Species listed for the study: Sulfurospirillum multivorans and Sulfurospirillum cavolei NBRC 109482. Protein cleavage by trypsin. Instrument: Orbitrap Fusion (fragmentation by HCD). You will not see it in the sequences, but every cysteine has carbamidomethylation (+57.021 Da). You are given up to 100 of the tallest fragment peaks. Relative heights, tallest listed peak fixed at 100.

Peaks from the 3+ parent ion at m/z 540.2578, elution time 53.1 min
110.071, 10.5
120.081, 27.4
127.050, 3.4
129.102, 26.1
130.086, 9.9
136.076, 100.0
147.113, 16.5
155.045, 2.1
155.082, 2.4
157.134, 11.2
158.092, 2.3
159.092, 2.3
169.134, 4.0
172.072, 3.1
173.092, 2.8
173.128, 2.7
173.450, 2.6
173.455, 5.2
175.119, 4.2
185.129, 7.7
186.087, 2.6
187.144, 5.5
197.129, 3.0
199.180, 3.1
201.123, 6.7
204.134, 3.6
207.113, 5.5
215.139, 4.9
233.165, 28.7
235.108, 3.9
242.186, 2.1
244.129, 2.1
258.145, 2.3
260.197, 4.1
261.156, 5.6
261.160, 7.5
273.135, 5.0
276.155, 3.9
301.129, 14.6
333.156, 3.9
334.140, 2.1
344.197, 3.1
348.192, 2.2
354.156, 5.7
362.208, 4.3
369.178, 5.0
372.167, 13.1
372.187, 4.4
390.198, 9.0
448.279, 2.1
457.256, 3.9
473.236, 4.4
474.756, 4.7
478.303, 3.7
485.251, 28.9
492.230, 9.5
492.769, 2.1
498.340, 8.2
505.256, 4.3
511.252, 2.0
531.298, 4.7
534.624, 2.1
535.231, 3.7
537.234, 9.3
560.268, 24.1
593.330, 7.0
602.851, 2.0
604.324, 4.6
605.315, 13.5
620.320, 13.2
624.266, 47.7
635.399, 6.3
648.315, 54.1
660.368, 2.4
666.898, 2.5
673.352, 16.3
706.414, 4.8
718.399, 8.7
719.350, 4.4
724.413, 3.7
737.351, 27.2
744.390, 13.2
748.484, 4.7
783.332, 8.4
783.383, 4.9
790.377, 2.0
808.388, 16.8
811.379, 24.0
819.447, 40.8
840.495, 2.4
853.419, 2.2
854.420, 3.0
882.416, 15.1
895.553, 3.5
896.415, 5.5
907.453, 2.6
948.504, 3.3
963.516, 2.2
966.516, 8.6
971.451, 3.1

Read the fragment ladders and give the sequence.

Precursor record: m/z 540.2578 | charge 3+ | neutral mass 1617.752 Da.

y series, C-terminal end first, starting from the mass of water plus a proton (19.018):
y1 147.113: +128.095 = K
y2 204.134: +57.021 = G
y3 261.156: +57.022 = G
y4 390.198: +129.042 = E
y5 537.234: +147.036 = M(+15.99)
y6 624.266: +87.032 = S
y7 737.351: +113.085 = L/I
y8 808.388: +71.037 = A
y9 971.451: +163.063 = Y
The whole peptide (MH+) lies 647.31 above the last y ion, matching an unassigned stretch

b ladder as read from the N-terminus, with a proton (1.007) as the base:
b2 301.129: +300.122 = a mass that would fit H + Y, or N + W
b3 372.167: +71.038 = A
b4 485.251: +113.084 = L/I
b5 648.315: +163.064 = Y
b6 811.379: +163.064 = Y
b7 882.416: +71.037 = A

Together the steps give <gap 300.122>ALYYALSM(ox)EGGK, with each open stretch written as its mass. Read L as L or I.

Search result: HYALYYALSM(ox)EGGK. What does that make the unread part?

HY accounts for the 300.122 gap (calc. 300.122).
Calculated mass 1617.750 Da; observed 1617.752 Da.

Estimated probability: 0.99
Annotation:
m/z 110.071: immonium H
m/z 129.102: y1-H2O
m/z 130.086: y1-NH3
m/z 136.076: immonium Y
m/z 147.113: y1
m/z 157.134: internal AL-CO
m/z 173.128: internal LS-CO
m/z 185.129: internal AL
m/z 201.123: internal LS
m/z 204.134: y2
m/z 207.113: internal YA-CO
m/z 235.108: internal YA
m/z 244.129: y3-NH3
m/z 261.156: y3
m/z 273.135: a2
m/z 301.129: b2
m/z 348.192: internal YAL
m/z 354.156: b3-H2O
m/z 369.178: y7^2
m/z 372.167: b3
m/z 372.187: y4-H2O
m/z 390.198: y4
m/z 457.256: a4
m/z 473.236: y5-CH4SO
m/z 485.251: b4
m/z 511.252: internal YALY
m/z 537.234: y5
m/z 560.268: y6-CH4SO
m/z 620.320: a5
m/z 624.266: y6
m/z 648.315: b5
m/z 673.352: y7-CH4SO
m/z 737.351: y7
m/z 744.390: y8-CH4SO
m/z 783.383: a6
m/z 790.377: y8-H2O
m/z 808.388: y8
m/z 811.379: b6
m/z 854.420: a7
m/z 882.416: b7
m/z 907.453: y9-CH4SO
m/z 971.451: y9